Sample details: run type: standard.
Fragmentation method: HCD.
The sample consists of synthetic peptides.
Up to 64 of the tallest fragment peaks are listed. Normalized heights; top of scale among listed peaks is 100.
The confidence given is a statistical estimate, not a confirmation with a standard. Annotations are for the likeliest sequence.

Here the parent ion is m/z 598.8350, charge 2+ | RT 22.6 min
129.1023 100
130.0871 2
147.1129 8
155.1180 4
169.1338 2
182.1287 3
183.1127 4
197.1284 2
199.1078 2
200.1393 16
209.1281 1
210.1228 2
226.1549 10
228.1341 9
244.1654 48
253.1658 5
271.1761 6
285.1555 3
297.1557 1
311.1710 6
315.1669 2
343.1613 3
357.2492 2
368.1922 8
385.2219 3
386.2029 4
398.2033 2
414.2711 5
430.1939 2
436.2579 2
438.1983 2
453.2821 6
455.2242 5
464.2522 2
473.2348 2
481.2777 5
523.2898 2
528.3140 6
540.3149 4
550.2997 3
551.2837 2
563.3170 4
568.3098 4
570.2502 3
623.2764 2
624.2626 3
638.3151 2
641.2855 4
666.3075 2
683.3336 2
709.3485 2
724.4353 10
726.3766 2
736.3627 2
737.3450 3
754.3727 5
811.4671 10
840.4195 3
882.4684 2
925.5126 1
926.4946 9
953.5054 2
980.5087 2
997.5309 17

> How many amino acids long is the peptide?
12 residues in total.

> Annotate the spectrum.
147.1129: y1, 244.1654: y2, 357.2492: y3, 414.2711: y4, 528.3140: y5, 724.4353: y7, 811.4671: y8, 926.4946: y9, 997.5309: y10, 563.3170: y11^2+, 200.1393: b2, 271.1761: b3, 386.2029: b4, 473.2348: b5, 840.4195: b9, 953.5054: b10, 129.1023: y1-H2O, 130.0871: y1-NH3, 226.1549: y2-H2O, 980.5087: y10-NH3, 182.1287: b2-H2O, 183.1127: b2-NH3, 253.1658: b3-H2O, 368.1922: b4-H2O, 455.2242: b5-H2O, 925.5126: a10, 169.1338: PV-CO internal, 197.1284: PV internal, 285.1555: NGL internal, 311.1710: PVN internal, 315.1669: KAD internal, 398.2033: SPVN internal, 481.2777: PVNGL internal

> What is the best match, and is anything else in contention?
AKADSPVNGLPK (prob. 99%)

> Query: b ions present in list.
b2, b3, b4, b5, b9 and b10.

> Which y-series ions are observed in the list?
y1, y2, y3, y4, y5, y7, y8, y9, y10 and y11.

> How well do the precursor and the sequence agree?
Theoretical m/z 598.8353; mass error -0.5 ppm.

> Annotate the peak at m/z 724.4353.
At m/z 724.4353 the ion is y7, which denotes the last 7 residues (PVNGLPK), charge 1+.